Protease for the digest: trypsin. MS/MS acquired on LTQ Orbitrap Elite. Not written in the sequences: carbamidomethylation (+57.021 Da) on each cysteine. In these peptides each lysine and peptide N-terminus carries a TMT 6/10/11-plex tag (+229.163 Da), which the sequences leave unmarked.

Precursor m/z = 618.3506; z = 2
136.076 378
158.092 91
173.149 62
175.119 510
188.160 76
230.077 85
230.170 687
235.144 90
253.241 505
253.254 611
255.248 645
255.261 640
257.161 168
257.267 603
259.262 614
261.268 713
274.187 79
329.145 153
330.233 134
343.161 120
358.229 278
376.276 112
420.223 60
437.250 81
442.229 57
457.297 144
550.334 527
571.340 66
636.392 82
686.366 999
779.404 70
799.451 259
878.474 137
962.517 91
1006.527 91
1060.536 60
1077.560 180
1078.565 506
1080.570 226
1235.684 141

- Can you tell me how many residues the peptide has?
  Residues: 8.

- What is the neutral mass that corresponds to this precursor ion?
  1234.687 Da = 2 × (m/z − 1.00728).

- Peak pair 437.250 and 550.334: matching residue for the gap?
  The two peaks differ by 113.084; this matches leucine or isoleucine (L/I), residue mass 113.084.

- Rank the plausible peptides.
  QVNDLYVR (99%)

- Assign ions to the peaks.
  imm(Y) (136.076) | y1-NH3+ (158.092) | y1+ (175.119) | cleaved tag (230.170) | y2-NH3+ (257.161) | y2+ (274.187) | int. VND (329.145) | a1+ (330.233) | int. NDL (343.161) | b1+ (358.229) | y3-NH3+ (420.223) | y3+ (437.250) | int. VNDL (442.229) | b2+ (457.297) | y4+ (550.334) | b3+ (571.340) | b4+ (686.366) | y6+ (779.404) | b5+ (799.451) | y7+ (878.474) | b6+ (962.517)

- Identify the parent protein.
  ATP-dependent Clp protease proteolytic subunit (MGAL_10B021357, A0A8B6D587), residues 179 to 186.

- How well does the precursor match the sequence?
  m/z (calc) = 618.3509; error = -0.5 ppm.